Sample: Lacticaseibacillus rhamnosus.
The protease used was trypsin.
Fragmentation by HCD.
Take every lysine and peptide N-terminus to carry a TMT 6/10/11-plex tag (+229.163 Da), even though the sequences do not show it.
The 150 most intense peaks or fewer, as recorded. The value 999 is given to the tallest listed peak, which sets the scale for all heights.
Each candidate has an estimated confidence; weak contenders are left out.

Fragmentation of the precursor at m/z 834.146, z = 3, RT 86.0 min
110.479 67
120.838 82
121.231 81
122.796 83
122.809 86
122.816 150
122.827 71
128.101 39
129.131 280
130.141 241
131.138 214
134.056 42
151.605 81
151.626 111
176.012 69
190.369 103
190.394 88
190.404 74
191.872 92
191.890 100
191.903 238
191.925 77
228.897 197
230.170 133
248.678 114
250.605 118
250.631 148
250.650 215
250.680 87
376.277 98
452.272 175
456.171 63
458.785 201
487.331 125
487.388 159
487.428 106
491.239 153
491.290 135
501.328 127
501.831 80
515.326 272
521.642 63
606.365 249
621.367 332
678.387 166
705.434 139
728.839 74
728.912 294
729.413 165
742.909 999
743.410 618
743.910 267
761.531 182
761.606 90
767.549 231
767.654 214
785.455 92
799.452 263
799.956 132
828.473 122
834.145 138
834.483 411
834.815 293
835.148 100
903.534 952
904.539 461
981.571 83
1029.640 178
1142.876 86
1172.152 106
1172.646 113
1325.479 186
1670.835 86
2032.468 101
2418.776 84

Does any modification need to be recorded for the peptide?
Nope.

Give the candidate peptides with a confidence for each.
KQSNLPDNEIPTVTEK 0.99

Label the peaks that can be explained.
129.13: reporter
130.14: reporter
131.14: reporter
230.17: cleaved tag
376.28: y1
452.27: y6^2+
456.17: int(PDNE)
458.79: b4^2+
515.33: b5^2+
606.37: y3
621.37: b7^2+
678.39: b8^2+
705.43: y4
742.91: b9^2+
743.41: b9^2+ iso1
743.91: b9^2+ iso2
799.45: b10^2+
799.96: b10^2+ iso1
828.47: p-NH3^3+
834.15: p^3+
903.53: y6
904.54: y6 iso1
1029.64: b5